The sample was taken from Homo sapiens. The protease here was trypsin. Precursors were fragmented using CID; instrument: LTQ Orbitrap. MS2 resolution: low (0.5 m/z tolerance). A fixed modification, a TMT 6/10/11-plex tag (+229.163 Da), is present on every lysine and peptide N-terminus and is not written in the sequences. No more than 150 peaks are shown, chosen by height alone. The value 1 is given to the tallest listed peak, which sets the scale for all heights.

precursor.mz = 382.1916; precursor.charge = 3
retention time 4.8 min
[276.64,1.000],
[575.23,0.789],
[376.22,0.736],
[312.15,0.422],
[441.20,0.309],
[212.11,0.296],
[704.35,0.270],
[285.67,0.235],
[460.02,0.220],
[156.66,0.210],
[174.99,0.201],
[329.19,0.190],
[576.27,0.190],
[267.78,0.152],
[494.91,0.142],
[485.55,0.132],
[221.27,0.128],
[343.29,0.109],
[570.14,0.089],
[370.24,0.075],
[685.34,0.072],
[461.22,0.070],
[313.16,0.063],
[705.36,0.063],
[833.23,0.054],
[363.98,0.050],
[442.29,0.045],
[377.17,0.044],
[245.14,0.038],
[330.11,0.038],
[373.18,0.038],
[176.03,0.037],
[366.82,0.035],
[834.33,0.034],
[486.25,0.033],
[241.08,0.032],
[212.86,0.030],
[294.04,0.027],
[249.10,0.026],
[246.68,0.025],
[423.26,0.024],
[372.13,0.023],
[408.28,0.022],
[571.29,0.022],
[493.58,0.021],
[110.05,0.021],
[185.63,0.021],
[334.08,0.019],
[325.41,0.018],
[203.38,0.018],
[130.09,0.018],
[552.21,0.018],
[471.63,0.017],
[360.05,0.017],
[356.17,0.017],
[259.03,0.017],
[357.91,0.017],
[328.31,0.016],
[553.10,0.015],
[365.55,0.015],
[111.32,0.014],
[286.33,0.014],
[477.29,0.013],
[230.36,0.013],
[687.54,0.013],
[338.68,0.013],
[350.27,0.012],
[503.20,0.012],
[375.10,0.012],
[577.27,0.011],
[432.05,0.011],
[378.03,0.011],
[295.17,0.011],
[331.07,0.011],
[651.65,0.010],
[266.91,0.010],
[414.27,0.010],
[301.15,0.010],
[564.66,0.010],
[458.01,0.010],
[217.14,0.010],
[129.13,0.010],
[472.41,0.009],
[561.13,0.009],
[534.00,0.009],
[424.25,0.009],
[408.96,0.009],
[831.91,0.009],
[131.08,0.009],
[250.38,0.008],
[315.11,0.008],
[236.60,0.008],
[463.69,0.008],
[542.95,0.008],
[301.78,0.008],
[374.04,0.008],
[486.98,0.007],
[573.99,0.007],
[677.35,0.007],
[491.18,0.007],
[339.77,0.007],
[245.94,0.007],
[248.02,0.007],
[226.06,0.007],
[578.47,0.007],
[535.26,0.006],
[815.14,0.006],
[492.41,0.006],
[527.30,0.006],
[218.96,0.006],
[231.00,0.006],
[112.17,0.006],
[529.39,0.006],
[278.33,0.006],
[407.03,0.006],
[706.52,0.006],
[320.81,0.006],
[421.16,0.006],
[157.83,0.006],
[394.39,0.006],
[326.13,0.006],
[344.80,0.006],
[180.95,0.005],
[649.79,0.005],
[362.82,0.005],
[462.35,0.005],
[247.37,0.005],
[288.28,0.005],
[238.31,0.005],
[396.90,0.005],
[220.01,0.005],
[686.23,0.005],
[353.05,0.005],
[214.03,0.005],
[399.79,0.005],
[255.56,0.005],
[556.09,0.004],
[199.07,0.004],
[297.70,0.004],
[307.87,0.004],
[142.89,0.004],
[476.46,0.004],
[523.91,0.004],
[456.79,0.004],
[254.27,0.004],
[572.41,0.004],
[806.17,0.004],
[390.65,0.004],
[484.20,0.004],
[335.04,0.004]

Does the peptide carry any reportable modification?
Negative.

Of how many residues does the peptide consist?
The peptide has 7 residues.

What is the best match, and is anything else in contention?
VMDEEHR (confidence 0.99)

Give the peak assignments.
110.05 [imm(H)], 156.66 [y2++], 174.99 [y1+], 221.27 [y3++], 276.64 [y4-H2O++], 285.67 [y4++], 294.04 [y2-H2O+], 312.15 [y2+], 329.19 [b1+], 343.29 [y5++], 376.22 [p-H2O+++], 441.20 [y3+], 460.02 [b2+], 461.22 [b2+ M+1], 485.55 [b6++], 570.14 [y4+], 571.29 [y4+ M+1], 575.23 [b3+], 576.27 [b3+ M+1], 685.34 [y5+], 686.23 [y5+ M+1], 704.35 [b4+], 705.36 [b4+ M+1], 833.23 [b5+], 834.33 [b5+ M+1]

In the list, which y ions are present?
y1, y2, y3, y4 and y5.

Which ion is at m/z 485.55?
m/z 485.55: b6++, the first 6 residues (VMDEEH), charge 2+.

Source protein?
WD repeat-containing protein 46 (WDR46, O15213), residues 572 to 578.